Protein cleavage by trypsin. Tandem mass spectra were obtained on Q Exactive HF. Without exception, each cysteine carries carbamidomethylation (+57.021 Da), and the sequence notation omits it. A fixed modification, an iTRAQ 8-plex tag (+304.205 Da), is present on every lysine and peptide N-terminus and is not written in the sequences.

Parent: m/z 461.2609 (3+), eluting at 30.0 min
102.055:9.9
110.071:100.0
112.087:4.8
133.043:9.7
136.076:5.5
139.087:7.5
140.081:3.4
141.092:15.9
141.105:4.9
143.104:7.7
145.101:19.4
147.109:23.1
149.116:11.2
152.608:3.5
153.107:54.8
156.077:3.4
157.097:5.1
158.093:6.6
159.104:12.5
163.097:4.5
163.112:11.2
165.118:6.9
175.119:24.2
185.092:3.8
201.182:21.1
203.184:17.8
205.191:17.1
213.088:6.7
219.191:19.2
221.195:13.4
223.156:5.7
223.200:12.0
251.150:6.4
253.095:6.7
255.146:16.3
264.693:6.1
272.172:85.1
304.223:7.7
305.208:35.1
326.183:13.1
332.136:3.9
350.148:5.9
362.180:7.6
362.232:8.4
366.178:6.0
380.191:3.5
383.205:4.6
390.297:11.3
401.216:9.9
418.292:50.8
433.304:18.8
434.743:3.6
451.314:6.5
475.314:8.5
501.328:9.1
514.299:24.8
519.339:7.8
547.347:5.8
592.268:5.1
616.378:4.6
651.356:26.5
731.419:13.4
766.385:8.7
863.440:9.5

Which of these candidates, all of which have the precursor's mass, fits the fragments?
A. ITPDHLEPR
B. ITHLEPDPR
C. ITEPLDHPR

Answer: A

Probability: 0.99
Assignments: imm(H) = 110.071; y2 = 272.172; b1 = 418.292; y5 = 651.356; y4 = 514.299; y1 = 175.119; y2-NH3 = 255.146; b4 = 731.419; y5(2+) = 326.183; a1 = 390.297; y3 = 401.216; imm(E) = 102.055; y7 = 863.440; b2-H2O = 501.328; y6 = 766.385; b2 = 519.339; internal HLE-H2O = 362.180; internal PD = 213.088; internal DH = 253.095; y1-NH3 = 158.093; internal HL = 251.150; internal DHL = 366.178; internal PDH = 350.148; internal HL-CO = 223.156; imm(R-NH3) = 112.087; y3-H2O = 383.205; internal PD-CO = 185.092; b5(2+) = 434.743; internal HLE = 380.191